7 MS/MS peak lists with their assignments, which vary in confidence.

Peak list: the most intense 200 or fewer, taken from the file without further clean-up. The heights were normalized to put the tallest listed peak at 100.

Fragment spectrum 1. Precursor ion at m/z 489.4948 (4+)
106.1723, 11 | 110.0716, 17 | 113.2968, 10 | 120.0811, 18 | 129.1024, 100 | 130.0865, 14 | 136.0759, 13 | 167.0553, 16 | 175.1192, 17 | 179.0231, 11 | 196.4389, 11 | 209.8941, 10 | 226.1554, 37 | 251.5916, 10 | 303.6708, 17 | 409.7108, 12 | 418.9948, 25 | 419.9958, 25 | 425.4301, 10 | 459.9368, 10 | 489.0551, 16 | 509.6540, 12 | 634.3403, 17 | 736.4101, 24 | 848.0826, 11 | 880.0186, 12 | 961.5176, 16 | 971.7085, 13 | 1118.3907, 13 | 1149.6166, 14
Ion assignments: no assignments
Proposed peptide: unassigned

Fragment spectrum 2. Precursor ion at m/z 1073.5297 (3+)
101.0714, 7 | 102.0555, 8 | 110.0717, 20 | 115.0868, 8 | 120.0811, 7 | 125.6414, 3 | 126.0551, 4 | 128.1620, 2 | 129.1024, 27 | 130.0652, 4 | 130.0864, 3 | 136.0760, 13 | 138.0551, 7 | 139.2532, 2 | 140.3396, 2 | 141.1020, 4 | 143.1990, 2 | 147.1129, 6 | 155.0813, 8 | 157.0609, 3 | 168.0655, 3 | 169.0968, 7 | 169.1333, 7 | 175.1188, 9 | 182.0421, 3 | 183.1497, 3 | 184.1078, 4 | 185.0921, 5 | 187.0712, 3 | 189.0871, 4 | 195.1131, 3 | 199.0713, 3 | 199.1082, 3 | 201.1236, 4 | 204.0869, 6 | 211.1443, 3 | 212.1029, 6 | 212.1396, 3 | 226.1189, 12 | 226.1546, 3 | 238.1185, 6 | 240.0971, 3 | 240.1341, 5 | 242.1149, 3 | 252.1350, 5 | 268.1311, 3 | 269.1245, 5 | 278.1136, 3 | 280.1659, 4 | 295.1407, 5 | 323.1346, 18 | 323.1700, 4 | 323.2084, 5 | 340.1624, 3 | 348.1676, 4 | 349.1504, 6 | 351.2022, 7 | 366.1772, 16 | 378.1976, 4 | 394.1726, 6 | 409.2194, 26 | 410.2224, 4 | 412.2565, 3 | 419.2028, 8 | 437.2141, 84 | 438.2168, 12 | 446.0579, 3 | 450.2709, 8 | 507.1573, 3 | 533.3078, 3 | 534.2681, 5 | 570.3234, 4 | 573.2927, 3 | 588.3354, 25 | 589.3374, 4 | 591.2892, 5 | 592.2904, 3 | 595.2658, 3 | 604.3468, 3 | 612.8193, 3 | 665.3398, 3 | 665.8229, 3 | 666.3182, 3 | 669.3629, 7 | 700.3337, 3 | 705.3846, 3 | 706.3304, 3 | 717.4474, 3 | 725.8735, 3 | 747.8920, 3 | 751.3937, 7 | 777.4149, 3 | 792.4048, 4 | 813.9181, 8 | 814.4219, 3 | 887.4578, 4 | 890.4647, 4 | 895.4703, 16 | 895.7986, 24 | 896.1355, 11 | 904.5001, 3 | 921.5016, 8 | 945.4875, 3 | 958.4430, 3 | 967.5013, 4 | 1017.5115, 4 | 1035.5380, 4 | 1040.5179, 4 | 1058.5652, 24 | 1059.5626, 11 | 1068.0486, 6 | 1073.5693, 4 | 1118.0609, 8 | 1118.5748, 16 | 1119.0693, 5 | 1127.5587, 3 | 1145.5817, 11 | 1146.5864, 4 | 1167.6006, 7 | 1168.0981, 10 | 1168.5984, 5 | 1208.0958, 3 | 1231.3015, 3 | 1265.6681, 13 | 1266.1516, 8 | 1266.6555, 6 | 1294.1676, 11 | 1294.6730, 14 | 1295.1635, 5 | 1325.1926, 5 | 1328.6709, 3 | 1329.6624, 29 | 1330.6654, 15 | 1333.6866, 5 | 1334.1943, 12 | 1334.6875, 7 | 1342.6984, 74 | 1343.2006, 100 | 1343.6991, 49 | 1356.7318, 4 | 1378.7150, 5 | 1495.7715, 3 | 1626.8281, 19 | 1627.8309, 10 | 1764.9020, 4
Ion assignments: 1343.2006 -> y28^2 M+1 | 437.2141 -> b6-H3PO4 | 1342.6984 -> y28^2 | 1343.6991 -> y28^2 M+2 | 1329.6624 -> y14 | 129.1024 -> y1-H2O | 588.3354 -> y6 | 1058.5652 -> b13-H3PO4 | 110.0717 -> immonium H | 1626.8281 -> y17 | 1118.5748 -> y23^2 M+1 | 366.1772 -> b5-H3PO4 | 1330.6654 -> y14 M+1 | 1294.6730 -> y27^2 M+1 | 1265.6681 -> y26^2 | 1334.1943 -> y28-NH3^2 | 226.1189 -> int(AGP) | 438.2168 -> b6-H3PO4 M+1 | 1145.5817 -> y12 | 1294.1676 -> y27^2 | 1059.5626 -> b13-H3PO4 M+1 | 1168.0981 -> y24^2 M+1 | 1627.8309 -> y17 M+1 | 813.9181 -> y17^2 | 102.0555 -> immonium E | 1266.1516 -> y26^2 M+1 | 1118.0609 -> y23^2 | 155.0813 -> int(GP) | 450.2709 -> int(PGPVV) | 169.0968 -> int(PA) | 351.2022 -> int(PGPV) | 1334.6875 -> y28-NH3^2 M+1 | 1167.6006 -> y24^2 | 147.1129 -> y1 | 212.1029 -> b3-H3PO4 | 1266.6555 -> y26^2 M+2 | 1168.5984 -> y24^2 M+2 | 591.2892 -> b8-H3PO4 | 269.1245 -> b4-H3PO4 | 1333.6866 -> y28-H2O^2 | 252.1350 -> int(PGP) | 1119.0693 -> y23^2 M+2 | 185.0921 -> int(PS) | 1295.1635 -> y27^2 M+2 | 534.2681 -> b7-H3PO4 | 967.5013 -> y20^2 | 589.3374 -> y6 M+1 | 201.1236 -> int(VT) | 189.0871 -> int(ST) | 378.1976 -> y4 | 570.3234 -> y6-H2O | 323.1700 -> int(GPAP) | 1146.5864 -> y12 M+1 | 141.1020 -> int(PA-CO) | 890.4647 -> y9 | 130.0864 -> y1-NH3 | 747.8920 -> b17-H3PO4^2 | 573.2927 -> y12^2 | 1127.5587 -> y12-H2O | 665.3398 -> y14^2 | 199.1082 -> int(PT) | 814.4219 -> y17^2 M+1 | 187.0712 -> int(EG) | 183.1497 -> int(LP-CO) | 592.2904 -> b8-H3PO4 M+1 | 211.1443 -> int(LP)
Proposed peptide: AS(ph)AGPAPGPVVTAEGLHPSLPSPTGNSTPLGSSK
Match confidence: firm

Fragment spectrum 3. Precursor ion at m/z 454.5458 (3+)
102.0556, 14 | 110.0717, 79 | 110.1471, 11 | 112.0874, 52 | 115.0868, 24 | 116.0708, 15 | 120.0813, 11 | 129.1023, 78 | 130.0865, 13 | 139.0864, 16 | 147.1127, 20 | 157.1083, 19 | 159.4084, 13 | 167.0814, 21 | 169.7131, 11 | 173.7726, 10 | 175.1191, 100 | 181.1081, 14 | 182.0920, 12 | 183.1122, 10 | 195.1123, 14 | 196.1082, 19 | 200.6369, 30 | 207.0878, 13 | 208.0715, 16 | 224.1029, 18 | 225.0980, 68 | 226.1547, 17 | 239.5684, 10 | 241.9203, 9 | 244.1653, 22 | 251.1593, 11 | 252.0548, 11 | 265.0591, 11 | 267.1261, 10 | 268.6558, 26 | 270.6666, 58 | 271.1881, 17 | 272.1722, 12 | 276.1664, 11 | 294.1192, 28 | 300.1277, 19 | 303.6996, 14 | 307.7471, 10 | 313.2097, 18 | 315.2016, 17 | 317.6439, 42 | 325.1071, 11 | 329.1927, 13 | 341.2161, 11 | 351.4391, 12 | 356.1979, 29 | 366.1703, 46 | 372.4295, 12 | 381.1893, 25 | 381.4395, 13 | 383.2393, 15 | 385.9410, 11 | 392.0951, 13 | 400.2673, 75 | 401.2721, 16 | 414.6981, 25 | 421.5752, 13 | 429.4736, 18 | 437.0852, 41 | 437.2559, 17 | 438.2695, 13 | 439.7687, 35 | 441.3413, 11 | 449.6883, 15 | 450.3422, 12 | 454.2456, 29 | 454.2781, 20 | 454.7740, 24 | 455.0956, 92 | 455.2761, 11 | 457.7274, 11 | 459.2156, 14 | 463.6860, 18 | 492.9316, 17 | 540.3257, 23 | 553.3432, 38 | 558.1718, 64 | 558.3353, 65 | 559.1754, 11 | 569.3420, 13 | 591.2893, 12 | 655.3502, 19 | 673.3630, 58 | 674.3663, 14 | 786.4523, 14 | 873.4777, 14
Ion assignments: 175.1191 -> y1 | 110.0717 -> immonium H | 400.2673 -> y3 | 225.0980 -> b2 | 558.3353 -> y5 | 558.1718 -> b5-H2O | 673.3630 -> y6 | 270.6666 -> y5-H2O^2 | 112.0874 -> immonium R-NH3 | 200.6369 -> y3^2 | 294.1192 -> b3-H3PO4 | 540.3257 -> y5-H2O | 655.3502 -> y6-H2O | 157.1083 -> y1-H2O | 401.2721 -> y3 M+1 | 383.2393 -> y3-NH3 | 786.4523 -> y7 | 674.3663 -> y6 M+1 | 873.4777 -> y8 | 392.0951 -> b3 | 207.0878 -> b2-H2O | 591.2893 -> b6-H3PO4 | 559.1754 -> b5-H2O M+1 | 251.1593 -> y4^2
Proposed peptide: SHS(ph)PSIDGTPKR
Match confidence: good

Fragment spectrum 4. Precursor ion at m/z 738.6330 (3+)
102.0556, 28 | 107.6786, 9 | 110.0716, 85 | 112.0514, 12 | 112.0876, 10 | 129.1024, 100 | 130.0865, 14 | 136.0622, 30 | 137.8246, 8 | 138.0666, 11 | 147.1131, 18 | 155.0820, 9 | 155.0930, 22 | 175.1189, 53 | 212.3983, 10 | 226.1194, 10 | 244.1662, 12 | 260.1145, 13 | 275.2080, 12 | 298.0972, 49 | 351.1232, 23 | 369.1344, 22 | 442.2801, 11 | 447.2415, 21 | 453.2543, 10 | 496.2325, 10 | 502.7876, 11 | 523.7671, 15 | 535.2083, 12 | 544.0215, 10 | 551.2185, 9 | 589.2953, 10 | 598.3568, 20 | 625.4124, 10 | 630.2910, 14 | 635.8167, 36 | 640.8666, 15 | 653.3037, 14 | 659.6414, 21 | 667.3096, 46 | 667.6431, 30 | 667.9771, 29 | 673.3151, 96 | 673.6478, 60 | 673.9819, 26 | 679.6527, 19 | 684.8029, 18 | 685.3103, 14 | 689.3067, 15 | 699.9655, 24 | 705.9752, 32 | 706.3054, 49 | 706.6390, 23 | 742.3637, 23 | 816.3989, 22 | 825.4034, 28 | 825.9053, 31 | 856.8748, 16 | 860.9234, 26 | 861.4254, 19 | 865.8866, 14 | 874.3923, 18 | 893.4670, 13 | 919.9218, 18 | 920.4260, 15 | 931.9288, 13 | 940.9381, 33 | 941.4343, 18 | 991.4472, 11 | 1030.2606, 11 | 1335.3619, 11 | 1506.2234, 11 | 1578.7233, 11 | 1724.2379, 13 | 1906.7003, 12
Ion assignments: no assignments
Proposed peptide: no peptide assigned

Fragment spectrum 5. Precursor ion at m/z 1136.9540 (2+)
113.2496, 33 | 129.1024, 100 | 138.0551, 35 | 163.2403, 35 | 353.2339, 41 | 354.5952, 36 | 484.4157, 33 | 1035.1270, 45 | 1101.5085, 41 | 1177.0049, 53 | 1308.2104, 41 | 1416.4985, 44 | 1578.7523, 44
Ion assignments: no assignments
Proposed peptide: none found

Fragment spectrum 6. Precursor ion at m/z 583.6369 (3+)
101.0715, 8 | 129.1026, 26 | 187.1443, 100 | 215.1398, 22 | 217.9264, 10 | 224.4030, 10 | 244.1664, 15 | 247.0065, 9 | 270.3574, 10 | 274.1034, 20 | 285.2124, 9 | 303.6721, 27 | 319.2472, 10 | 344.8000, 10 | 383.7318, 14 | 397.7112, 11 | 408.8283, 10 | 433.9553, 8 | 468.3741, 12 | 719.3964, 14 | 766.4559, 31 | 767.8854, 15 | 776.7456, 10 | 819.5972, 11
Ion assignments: no assignments
Proposed peptide: not identified

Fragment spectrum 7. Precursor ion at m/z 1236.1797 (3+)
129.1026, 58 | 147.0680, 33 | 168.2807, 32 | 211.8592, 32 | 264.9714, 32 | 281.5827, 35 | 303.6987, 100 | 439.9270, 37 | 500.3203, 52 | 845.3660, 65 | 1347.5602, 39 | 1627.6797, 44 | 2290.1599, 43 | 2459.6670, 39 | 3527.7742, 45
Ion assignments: no assignments
Proposed peptide: no confident match

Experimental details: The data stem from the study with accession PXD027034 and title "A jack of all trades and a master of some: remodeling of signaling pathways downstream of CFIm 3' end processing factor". Source organism: Homo sapiens. Urea lysis, reduction and alkylation, Lys-C/trypsin digestion, C18 desalting, TMT 6-plex labelling, IMAC phosphopeptide enrichment; nano-LC C18 90 min gradient, Q Exactive HF, top-10 data-dependent acquisition. For these measurements the instrument was Q Exactive HF.